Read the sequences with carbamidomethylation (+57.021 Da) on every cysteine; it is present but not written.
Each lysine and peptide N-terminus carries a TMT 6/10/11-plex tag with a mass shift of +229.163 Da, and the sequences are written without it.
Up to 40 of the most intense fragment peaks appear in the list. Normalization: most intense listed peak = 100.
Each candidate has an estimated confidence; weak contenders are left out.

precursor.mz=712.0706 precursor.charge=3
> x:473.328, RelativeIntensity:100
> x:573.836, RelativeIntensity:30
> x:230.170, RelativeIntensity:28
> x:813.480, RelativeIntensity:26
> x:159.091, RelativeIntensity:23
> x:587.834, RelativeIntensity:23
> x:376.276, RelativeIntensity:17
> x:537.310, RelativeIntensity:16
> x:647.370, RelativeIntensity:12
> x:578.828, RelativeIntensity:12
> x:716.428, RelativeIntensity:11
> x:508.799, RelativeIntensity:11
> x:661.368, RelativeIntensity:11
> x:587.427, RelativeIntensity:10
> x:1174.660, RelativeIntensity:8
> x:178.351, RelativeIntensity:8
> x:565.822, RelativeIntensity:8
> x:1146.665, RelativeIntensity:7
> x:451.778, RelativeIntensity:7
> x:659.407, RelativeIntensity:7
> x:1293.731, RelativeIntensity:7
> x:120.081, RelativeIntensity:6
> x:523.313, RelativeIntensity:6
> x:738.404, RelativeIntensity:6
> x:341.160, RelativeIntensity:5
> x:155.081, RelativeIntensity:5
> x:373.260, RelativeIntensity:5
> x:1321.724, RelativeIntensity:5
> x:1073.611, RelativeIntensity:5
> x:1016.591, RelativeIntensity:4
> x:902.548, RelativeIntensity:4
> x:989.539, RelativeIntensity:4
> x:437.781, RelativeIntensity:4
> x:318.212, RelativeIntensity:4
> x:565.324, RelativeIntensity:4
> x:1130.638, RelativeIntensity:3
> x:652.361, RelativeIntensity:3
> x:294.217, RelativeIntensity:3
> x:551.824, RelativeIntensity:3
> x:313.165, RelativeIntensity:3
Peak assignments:
376.276  y1 +K
473.328  y2 +P
659.407  y3 +W
716.428  y4 +G
813.480  y5 +P
587.427  b1 +K
294.217  b1²⁺
902.548  b3 +WE
451.778  b3²⁺
1016.591  b4 +N
508.799  b4²⁺
1073.611  b5 +G
537.310  b5²⁺
1174.660  b6 +T
587.834  b6²⁺
1321.724  b7 +F
661.368  b7²⁺
738.404  b9²⁺ +PG
578.828  b6-H2O²⁺
652.361  b7-H2O²⁺
1146.665  a6
1293.731  a7
155.081  int(PG)
341.160  int(PGW)
120.081  imm. F
159.091  imm. W
230.170  cleaved tag
Best candidate: KWENGTFPGWPK [0.99]
PTMs: only the fixed ones
Formula: C94[13C]12H155N20[15N]3O23
Calculated mass: 2133.1980 Da
Explained intensity: 79%
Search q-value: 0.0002
Precursor neutral mass: 2133.190 Da
Order taken from the database: W2-E3

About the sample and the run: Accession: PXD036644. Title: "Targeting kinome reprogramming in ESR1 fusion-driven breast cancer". Species listed for the study: Homo sapiens and Mus musculus. The study profiles proteome, phosphoproteome and enriched kinome of estrogen receptor-positive breast cancer patient-derived xenograft tumors, including ESR1 fusion-driven models, to find kinase reprogramming that could be targeted. Tumors were compared in multiplexed TMT experiments with deep fractionation and by targeted kinobead assays. Recorded for this sample: material: patient-derived xenograft tumor; clinical group: ER-positive breast cancer; fraction: 05. The proteins were cleaved with trypsin. Fragmentation by HCD; spectra measured on LTQ Orbitrap.